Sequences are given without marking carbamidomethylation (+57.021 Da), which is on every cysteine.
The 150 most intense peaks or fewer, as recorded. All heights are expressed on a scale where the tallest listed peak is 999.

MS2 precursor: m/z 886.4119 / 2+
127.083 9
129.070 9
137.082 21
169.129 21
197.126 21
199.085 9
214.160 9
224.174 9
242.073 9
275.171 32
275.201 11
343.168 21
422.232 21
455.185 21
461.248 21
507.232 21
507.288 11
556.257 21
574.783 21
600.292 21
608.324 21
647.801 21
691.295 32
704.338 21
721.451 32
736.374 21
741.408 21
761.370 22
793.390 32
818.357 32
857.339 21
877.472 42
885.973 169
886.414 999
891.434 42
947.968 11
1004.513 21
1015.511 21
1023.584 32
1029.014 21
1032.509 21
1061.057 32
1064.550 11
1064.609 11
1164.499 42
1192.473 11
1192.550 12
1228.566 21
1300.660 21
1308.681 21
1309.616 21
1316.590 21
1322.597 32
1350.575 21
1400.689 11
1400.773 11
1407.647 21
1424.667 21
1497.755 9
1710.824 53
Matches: {"ADREASSWFNWFGAK": "90%"}
Modifications: none; Molecular formula: C82H110N22O23; Monoisotopic mass: 1770.8114 Da; Precursor mass error: -1.2 ppm; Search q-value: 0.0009; Precursor neutral mass: 1770.809 Da
Assigned peaks: 275.171 y3, 343.168 b3, 422.232 y4, 455.185 b4-NH3, 608.324 y5, 793.390 y13 2+, 1164.499 b10, 1350.575 b11

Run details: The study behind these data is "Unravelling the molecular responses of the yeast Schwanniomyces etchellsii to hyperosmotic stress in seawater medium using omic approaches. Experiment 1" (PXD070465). Sample conditions: organism: Schwanniomyces etchellsii; strain: CECT 11406; material: yeast cells. Cleaved with trypsin. Acquisition was done on TripleTOF 6600+.